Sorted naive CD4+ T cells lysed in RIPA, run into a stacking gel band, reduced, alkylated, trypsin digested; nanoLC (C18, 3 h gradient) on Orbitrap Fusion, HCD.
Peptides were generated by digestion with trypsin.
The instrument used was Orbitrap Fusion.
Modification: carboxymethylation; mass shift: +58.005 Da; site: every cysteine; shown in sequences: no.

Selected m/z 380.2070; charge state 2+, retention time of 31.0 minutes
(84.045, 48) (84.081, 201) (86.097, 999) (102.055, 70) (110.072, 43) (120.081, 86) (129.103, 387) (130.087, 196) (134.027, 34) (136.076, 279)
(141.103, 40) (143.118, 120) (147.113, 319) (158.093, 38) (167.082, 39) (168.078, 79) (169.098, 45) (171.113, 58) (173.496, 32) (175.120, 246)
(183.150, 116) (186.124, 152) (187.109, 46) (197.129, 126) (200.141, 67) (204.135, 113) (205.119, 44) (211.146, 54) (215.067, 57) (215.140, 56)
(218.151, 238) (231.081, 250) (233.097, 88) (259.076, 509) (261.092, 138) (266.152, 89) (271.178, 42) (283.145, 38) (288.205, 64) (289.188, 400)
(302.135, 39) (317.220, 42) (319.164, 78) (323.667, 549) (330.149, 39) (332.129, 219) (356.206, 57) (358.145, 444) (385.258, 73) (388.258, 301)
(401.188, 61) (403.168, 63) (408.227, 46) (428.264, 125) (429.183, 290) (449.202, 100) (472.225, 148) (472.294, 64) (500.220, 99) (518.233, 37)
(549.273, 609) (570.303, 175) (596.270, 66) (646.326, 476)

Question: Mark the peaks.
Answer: immonium K-NH3 (84.081); immonium L/I (86.097); y1-H2O (129.103); y1-NH3 (130.087); int. VA-CO (143.118); y1 (147.113); int. VA (171.113); a2 (183.150); y2-H2O (200.141); b2 (211.146); y2 (218.151); int. PC-CO (231.081); int. CV-CO (233.097); int. PC (259.076); int. CV (261.092); y3-H2O (271.178); y3 (289.188); y6++ (323.667); int. CVA (332.129); int. PCV (358.145); y4 (388.258); int. CVAA (403.168); int. PCVA (429.183); int. PCVAA (500.220); y5 (549.273); y6 (646.326)

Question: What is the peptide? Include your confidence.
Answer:
  LPCVAAK - high

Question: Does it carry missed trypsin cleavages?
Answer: There are none.

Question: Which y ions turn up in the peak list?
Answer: y1, y2, y3, y4, y5 and y6.

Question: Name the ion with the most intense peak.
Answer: Assignment for m/z 86.097: immonium L/I, i.e. the immonium ion of leucine or isoleucine.

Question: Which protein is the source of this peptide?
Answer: Citrate synthase, mitochondrial (Cs, Q9CZU6), residues 209 to 215; number of other genes with the same peptide: 1.